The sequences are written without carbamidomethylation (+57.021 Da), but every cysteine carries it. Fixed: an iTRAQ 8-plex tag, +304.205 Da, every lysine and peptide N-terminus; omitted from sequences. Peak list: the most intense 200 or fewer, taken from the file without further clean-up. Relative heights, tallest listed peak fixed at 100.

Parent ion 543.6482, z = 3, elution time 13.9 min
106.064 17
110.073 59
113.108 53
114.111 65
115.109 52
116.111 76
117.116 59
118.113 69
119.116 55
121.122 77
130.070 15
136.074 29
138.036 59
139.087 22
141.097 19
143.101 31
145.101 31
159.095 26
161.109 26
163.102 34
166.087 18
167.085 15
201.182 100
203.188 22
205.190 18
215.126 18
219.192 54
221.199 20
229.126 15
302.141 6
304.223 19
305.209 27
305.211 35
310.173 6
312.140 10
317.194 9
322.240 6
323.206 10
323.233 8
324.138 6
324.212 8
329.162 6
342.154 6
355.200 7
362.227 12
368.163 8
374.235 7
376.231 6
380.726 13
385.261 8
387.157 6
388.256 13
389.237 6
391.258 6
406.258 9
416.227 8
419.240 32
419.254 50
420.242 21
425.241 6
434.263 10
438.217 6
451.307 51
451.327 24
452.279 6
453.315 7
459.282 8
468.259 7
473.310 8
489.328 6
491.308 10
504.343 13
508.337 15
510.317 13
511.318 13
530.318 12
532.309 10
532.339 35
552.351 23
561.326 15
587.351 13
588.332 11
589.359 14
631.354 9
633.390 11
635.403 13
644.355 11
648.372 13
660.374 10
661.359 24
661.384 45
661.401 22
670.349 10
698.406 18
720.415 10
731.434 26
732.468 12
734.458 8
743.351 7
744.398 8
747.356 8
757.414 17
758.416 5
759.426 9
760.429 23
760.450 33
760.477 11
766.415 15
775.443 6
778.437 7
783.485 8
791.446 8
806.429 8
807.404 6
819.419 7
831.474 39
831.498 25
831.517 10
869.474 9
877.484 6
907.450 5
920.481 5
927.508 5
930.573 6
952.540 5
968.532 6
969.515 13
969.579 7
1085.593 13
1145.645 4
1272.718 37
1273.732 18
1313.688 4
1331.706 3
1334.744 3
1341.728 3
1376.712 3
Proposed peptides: {"NIEVAVM(+15.99)TK": "99%"}
Elemental formula: C57[13C]14H125N17[15N]2O21S | Monoisotopic mass: 1627.9429 Da | Mass error: -12.3 ppm | Share of listed intensity explained: 34% | From protein: Proteasome subunit alpha type (Ahy_A01g003955, A0A445EUM0) | Residues: 204-212 | Taxon: Arachis hypogaea | Observed mass: 1627.923 Da | Residues the ladder does not order: none
Fragment assignments: 451.327: y1; 552.351: y2; 869.474: y5; 419.254: b1; 532.339: b2; 661.384: b3; 760.450: b4; 831.498: b5; 930.573: b6; 635.403: y3-CH4SO; 644.355: b3-NH3; 391.258: a1; 504.343: a2; 633.390: a3; 305.211: intact tag; 113.108: reporter ion; 114.111: reporter ion; 115.109: reporter ion; 116.111: reporter ion; 117.116: reporter ion; 118.113: reporter ion; 119.116: reporter ion; 121.122: reporter ion

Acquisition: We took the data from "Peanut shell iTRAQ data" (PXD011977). Species: Arachis hypogaea. Conditions of this sample: run type: fraction series; material: shell; extract: high-pH reversed-phase peptide fraction; itraq channels: mixed treatment conditions. Enzymatic digestion was performed using trypsin. MS instrument: TripleTOF 5600.